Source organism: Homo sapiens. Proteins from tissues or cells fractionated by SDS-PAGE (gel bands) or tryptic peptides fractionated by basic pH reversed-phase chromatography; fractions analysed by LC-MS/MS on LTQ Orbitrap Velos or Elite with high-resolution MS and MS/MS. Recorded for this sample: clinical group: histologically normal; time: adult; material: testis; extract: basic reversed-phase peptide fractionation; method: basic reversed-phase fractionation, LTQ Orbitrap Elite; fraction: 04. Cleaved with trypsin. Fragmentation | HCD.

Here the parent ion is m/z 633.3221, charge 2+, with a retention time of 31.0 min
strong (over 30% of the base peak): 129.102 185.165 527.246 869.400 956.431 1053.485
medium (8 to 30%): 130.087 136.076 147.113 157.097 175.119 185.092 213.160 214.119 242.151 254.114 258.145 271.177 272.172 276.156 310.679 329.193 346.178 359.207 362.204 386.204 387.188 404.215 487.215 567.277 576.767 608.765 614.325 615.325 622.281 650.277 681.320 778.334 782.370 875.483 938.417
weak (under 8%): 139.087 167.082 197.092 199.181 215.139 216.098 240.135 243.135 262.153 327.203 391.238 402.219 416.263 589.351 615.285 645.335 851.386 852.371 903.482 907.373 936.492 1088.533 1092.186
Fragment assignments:
147.113,y1 +K
276.156,y2 +E
404.215,y3 +Q
567.277,y4 +Y
681.320,y5 +N
782.370,y6 +T
869.400,y7 +S
956.431,y8 +S
1053.485,y9 +P
527.246,y9^2
213.160,b2 +VL
129.102,y1-H2O
130.087,y1-NH3
258.145,y2-H2O
386.204,y3-H2O
387.188,y3-NH3
851.386,y7-H2O
852.371,y7-NH3
938.417,y8-H2O
185.165,a2
157.097,PS-CO internal
167.082,PS-H2O internal
185.092,PS internal
216.098,TN internal
487.215,PSSTN internal
650.277,PSSTNY internal
136.076,Imm-Y
Peptide candidates:
1. VLPSSTNYQEK: near certain, 99%
Modifications: none
Chemical formula: C55H88N14O20
Error: -0.2 ppm
Intensity explained: 65%
Backbone bonds with an ion: 9 of 10
Precursor neutral mass: 1264.630 Da
Stretches of unproven order: V1-L2